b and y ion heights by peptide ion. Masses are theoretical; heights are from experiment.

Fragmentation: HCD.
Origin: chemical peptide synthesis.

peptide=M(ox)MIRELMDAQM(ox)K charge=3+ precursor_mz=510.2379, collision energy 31
147.113: 81% y1
274.638: 5% b4++
279.083: 14% b2
294.148: 38% y2
339.159: 40% b5++
370.159: 7% y6++
392.167: 6% b3
395.701: 7% b6++
422.207: 11% y3
493.244: 58% y4
518.735: 11% b8++
548.268: 9% b4
569.273: 27% y9++
608.271: 100% y5
625.815: 62% y10++
677.311: 41% b5
691.335: 47% y11++
739.311: 39% y6
790.395: 79% b6

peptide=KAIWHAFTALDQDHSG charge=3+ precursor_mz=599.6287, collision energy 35
163.071: 11% y2
200.139: 12% b2
272.112: 1% y5++
300.130: 54% y3
313.223: 10% b3
318.684: 100% b5++
354.203: 42% b6++
386.167: 4% y7++
415.157: 21% y4
427.737: 14% b7++
472.209: 6% y9++
478.261: 13% b8++
499.303: 6% b4
513.780: 12% b9++
543.216: 22% y5
570.322: 2% b10++
581.262: 7% y11++
627.835: 5% b11++
636.362: 24% b5
649.792: 9% y12++
658.243: 41% y6
707.399: 17% b6
742.831: 3% y13++
771.327: 26% y7
799.373: 2% y14++
834.892: 3% y15++
842.364: 22% y8
854.467: 5% b7
943.412: 20% y9
955.515: 2% b8
1026.552: 4% b9
1090.480: 12% y10
1161.517: 7% y11

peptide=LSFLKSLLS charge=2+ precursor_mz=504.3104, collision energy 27
106.050: 98% y1
201.123: 100% b2
219.134: 45% y2
547.345: 37% y5
660.429: 41% y6
789.487: 97% b7
807.497: 88% y7
894.529: 86% y8
902.571: 50% b8

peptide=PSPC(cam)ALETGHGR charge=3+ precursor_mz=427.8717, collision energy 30
175.119: 4% y1
185.092: 32% b2
213.614: 4% y4++
232.140: 9% y2
264.138: 13% y5++
328.659: 3% y6++
369.199: 9% y3
385.201: 5% y7++
420.720: 6% y8++
426.221: 24% y4
442.175: 3% b4
500.735: 22% y9++
513.213: 19% b5
527.268: 38% y5
549.261: 100% y10++
592.777: 21% y11++
626.297: 7% b6
656.311: 30% y6
755.339: 3% b7
769.395: 15% y7
840.432: 19% y8
1000.463: 10% y9

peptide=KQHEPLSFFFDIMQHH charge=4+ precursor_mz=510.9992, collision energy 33
147.071: 1% y2++
156.077: 73% y1
197.614: 3% b3++
211.101: 1% y3++
257.161: 5% b2
262.135: 13% b4++
276.621: 21% y4++
293.136: 51% y2
310.661: 23% b5++
333.163: 21% y5++
367.203: 23% b6++
390.677: 8% y6++
394.220: 25% b3
410.719: 26% b7++
421.194: 29% y3
464.211: 12% y7++
484.253: 86% b8++
506.911: 2% y12+++
523.262: 37% b4
537.745: 11% y8++
552.235: 100% y4
557.788: 76% b9++
611.279: 4% y9++
620.315: 4% b5
631.322: 11% b10++
638.298: 1% y15+++
654.795: 7% y10++
665.319: 26% y5
688.835: 35% b11++
711.337: 2% y11++
733.399: 9% b6
745.377: 3% b12++
759.864: 2% y12++
780.346: 32% y6
820.431: 9% b7
927.414: 12% y7
967.500: 17% b8
1074.483: 4% y8
1114.568: 6% b9
1376.663: 1% b11

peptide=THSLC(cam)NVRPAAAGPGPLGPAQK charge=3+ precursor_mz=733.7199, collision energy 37
147.113: 16% y1
239.114: 100% b2
275.171: 10% y2
326.146: 22% b3
346.208: 9% y3
443.261: 28% y4
500.283: 19% y5
668.333: 11% b13++
710.420: 7% y7
745.370: 22% b15++
880.965: 13% y18++
921.515: 14% y10
937.507: 9% y19++
968.473: 7% b8
981.023: 28% y20++
1335.659: 7% b13

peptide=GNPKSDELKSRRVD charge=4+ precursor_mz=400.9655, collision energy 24
134.045: 2% y1
172.072: 8% b2
291.847: 3% y7+++
316.677: 1% y5++
334.861: 1% y8+++
373.204: 2% y9+++
380.725: 3% y6++
397.219: 4% b4
402.214: 2% y10+++
437.267: 4% y7++
444.913: 4% y11+++
477.263: 100% y12+++
501.788: 5% y8++
515.278: 1% y13+++
559.302: 3% y9++
602.818: 26% y10++
666.865: 12% y11++

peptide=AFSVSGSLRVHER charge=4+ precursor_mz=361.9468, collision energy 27
175.119: 13% y1
219.113: 4% b2
318.514: 1% y8+++
441.220: 3% y3
448.757: 3% y7++
477.267: 14% y8++
520.783: 100% y9++
540.289: 3% y4
570.318: 12% y10++
571.309: 4% b11++
613.834: 10% y11++
749.383: 1% b8